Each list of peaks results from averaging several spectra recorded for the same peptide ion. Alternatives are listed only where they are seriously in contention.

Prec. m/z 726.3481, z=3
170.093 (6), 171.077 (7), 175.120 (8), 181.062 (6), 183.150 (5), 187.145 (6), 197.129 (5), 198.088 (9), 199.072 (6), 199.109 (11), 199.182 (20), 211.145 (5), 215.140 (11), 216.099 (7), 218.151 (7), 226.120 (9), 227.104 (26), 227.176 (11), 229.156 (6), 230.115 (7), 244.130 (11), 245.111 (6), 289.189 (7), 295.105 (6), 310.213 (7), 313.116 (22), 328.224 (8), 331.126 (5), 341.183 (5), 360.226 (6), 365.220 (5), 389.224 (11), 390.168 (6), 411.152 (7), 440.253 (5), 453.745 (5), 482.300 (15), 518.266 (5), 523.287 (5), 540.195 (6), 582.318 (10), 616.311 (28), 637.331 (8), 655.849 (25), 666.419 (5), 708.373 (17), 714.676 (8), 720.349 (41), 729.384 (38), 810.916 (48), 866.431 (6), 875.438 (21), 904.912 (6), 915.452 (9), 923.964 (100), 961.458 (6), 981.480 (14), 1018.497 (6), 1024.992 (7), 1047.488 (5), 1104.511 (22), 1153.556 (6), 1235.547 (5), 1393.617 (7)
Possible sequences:
* QSDPEYFFKEEERLFGR (almost certain)
Calculated monoisotopic mass: 2176.0225 Da; Explained intensity: 63%; Cleavages seen: 12 of 16; Order not fixed by the main ion series: E12-G16
Peak assignments: 175.120 -> y1 | 198.088 -> b2-H2O | 199.072 -> b2-NH3 | 199.109 -> PE-CO internal | 216.099 -> b2 | 227.104 -> PE internal | 313.116 -> b3-H2O | 331.126 -> b3 | 389.224 -> y6(2+) | 390.168 -> PEY internal | 411.152 -> b4-NH3 | 453.745 -> y7(2+) | 518.266 -> y8(2+) | 540.195 -> b5-NH3 | 582.318 -> y9(2+) | 616.311 -> y14(3+) | 655.849 -> y10(2+) | 720.349 -> precursor-H2O(3+) | 729.384 -> y11(2+) | 810.916 -> y12(2+) | 866.431 -> y13-H2O(2+) | 875.438 -> y13(2+) | 915.452 -> y14-NH3(2+) | 923.964 -> y14(2+) | 981.480 -> y15(2+) | 1018.497 -> y8-NH3 | 1024.992 -> y16(2+)

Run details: Biological source: Escherichia coli. Fragmented by HCD.